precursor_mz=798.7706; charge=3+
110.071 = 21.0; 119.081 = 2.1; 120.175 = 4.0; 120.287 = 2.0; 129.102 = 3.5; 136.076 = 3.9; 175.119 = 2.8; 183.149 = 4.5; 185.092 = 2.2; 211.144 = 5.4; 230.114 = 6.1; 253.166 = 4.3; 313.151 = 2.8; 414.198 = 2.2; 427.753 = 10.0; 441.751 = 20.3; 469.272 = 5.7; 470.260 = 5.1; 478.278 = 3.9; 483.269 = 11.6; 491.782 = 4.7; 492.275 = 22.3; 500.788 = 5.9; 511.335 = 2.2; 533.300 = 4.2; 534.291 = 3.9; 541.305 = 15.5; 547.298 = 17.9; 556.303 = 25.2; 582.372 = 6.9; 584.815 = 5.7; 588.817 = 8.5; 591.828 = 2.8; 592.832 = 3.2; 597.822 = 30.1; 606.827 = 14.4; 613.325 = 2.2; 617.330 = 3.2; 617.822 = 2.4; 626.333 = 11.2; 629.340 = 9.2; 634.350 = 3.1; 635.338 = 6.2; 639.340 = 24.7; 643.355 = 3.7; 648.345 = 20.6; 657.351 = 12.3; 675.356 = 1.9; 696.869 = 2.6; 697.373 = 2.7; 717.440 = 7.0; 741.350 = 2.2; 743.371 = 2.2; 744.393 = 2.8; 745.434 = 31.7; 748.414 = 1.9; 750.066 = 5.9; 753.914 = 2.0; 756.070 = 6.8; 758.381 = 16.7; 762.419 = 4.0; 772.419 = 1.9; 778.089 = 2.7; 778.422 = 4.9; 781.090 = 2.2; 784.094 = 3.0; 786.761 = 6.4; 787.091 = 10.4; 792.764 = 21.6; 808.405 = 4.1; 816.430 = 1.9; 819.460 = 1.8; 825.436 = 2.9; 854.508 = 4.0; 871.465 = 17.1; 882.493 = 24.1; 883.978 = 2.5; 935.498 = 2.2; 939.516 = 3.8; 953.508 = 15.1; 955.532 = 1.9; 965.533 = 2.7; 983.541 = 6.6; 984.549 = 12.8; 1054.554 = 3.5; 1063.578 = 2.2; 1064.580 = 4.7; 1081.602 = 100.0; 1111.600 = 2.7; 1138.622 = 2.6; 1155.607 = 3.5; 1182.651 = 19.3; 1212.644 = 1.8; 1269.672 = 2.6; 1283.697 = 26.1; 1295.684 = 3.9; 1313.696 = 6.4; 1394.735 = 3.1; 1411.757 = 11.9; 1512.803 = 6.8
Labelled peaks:
immonium H	110.071
y1-H2O	129.102
immonium Y	136.076
PL-CO internal	183.149
PL internal	211.144
TQ internal	230.114
b2-NH3	253.166
b7 2+	441.751
b8-H2O 2+	483.269
b8 2+	492.275
b4	511.335
y8 2+	541.305
b9-H2O 2+	547.298
b9 2+	556.303
b5	582.372
y9 2+	591.828
b10-H2O 2+	597.822
b10 2+	606.827
y4	629.340
b11-H2O 2+	648.345
b11 2+	657.351
b12-H2O 2+	696.869
b12-H2O 2+ isotope	697.373
a6	717.440
y5-NH3	741.350
b6	745.434
y5	758.381
b13 2+	762.419
p-H2O 3+	792.764
y13-H2O 2+	816.430
y13 2+	825.436
y6	871.465
b7	882.493
b8-H2O	965.533
b8	983.541
y7	984.549
y8-NH3	1064.580
y8	1081.602
b9	1111.600
y9	1182.651
b10	1212.644
y10	1283.697
b11-H2O	1295.684
b11	1313.696
y11-NH3	1394.735
y11	1411.757
y12	1512.803
First choice: IRLQAYHTQTTPLIEYYRK
Match probability: 99%
Modifications: none; Calculated mass: 2393.2856 Da; Matched intensity: 72%; Backbone bonds with an ion: 12 of 18; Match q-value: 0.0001; Protein match: Adenylate kinase 2, mitochondrial (AK2, P54819); Location: 185-203; Precursor neutral mass: 2393.290 Da

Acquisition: Sample from Homo sapiens. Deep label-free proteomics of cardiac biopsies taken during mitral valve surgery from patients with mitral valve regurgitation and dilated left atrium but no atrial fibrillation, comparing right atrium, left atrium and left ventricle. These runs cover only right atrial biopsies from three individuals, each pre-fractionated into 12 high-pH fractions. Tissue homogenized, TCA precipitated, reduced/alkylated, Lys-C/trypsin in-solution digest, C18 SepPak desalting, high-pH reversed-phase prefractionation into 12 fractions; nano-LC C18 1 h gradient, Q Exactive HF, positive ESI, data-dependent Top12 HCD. Sample conditions: material: right atrium biopsy; clinical group: mitral valve regurgitation; fraction: 6. Peptides were generated by digestion with trypsin. MS/MS fragmentation: HCD.